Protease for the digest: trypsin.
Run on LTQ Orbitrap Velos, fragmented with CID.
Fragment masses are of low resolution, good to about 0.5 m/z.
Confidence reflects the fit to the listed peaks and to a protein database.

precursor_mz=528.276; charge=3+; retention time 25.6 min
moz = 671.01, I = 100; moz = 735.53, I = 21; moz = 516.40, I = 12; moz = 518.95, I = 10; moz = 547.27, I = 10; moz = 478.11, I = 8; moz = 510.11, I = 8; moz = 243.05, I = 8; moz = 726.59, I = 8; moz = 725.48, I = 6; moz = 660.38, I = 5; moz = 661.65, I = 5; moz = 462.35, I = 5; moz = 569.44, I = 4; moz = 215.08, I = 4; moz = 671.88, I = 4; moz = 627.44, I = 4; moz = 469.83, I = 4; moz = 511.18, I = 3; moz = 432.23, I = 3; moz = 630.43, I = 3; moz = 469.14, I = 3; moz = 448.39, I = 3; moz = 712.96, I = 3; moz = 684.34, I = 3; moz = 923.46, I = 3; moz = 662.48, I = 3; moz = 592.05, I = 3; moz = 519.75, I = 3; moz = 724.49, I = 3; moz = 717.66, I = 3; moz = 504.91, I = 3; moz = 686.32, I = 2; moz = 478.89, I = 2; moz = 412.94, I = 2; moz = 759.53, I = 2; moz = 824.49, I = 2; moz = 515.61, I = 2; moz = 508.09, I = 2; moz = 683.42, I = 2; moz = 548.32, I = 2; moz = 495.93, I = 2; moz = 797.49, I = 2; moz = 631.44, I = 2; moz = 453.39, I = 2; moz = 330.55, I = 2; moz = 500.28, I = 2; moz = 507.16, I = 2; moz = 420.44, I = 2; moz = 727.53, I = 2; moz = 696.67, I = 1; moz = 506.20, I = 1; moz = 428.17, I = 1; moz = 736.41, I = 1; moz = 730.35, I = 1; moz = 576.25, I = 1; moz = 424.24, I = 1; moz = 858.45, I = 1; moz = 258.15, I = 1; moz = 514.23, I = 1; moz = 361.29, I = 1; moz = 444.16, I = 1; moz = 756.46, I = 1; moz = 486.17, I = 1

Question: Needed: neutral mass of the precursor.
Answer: Computed: 1581.806 Da. Method: (m/z − 1.00728) × 3.

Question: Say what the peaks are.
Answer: {"y4": 432.23, "y5 +D": 547.27, "y6 +I": 660.38, "y7 +V": 759.53, "y11^2+": 592.05, "y12^2+ +A": 627.44, "y13^2+ +S": 671.01, "y14^2+ +E": 735.53, "b2 +IE": 243.05, "b8": 824.49, "b9 +V": 923.46, "b9^2+": 462.35, "b10^2+ +I": 518.95, "a2": 215.08, "b10-H2O^2+ or b10-NH3^2+": 510.11, "y5 13C": 548.32}

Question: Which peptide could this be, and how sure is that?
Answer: IESASHAQVIDASVR (0.99)

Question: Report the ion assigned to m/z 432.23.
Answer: That peak, m/z 432.23, is y4: the last 4 residues (ASVR), charge 1+.